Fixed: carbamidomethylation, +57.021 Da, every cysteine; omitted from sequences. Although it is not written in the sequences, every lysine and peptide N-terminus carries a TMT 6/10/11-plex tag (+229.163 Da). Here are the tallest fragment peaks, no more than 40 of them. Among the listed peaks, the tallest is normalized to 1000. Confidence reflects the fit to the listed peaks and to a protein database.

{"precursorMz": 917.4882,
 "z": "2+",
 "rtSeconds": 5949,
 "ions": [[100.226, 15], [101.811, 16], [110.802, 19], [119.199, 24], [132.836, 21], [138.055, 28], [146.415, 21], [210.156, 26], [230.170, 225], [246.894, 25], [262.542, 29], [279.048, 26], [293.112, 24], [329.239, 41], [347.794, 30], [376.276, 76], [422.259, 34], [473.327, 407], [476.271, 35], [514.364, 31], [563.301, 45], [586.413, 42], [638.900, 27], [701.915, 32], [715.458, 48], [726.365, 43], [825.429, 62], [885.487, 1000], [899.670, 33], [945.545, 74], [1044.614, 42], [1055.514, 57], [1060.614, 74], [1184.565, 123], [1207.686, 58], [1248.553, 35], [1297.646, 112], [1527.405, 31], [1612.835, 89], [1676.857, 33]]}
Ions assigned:
| m/z | ion |
|---|---|
| 376.276 | y1 +K |
| 473.327 | y2 +P |
| 586.413 | y3 +L |
| 715.458 | y4 +E |
| 945.545 | y6 +TE |
| 1044.614 | y7 +V |
| 1207.686 | y8 +Y |
| 476.271 | b2-CH4SO |
| 563.301 | b3-CH4SO |
| 726.365 | b4-CH4SO |
| 825.429 | b5-CH4SO |
| 1184.565 | b8-CH4SO |
| 1297.646 | b9-CH4SO |
| 885.487 | precursor-CH4SO^2+ |
| 230.170 | intact tag |
Rank 1: M[+15.9949]YSYVTEELPK
Confidence in the match: 0.99
PTMs: oxidation on M1
Molecular formula: C78[13C]8H134N14[15N]2O25S
Monoisotopic mass: 1832.9636 Da
Protein: S-formylglutathione hydrolase (ESD, A0ABI7ZFB1)
Protein's organism: Felis catus

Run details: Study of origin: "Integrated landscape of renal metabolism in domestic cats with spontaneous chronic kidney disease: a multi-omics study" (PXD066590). The sample is from Felis catus. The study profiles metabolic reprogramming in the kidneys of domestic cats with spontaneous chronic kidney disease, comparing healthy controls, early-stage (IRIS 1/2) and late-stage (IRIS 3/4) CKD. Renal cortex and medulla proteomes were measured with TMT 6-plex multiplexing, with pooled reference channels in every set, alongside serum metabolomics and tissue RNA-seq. Sample details: material: kidney cortex. Digestion: trypsin. Spectra from Orbitrap Fusion Lumos.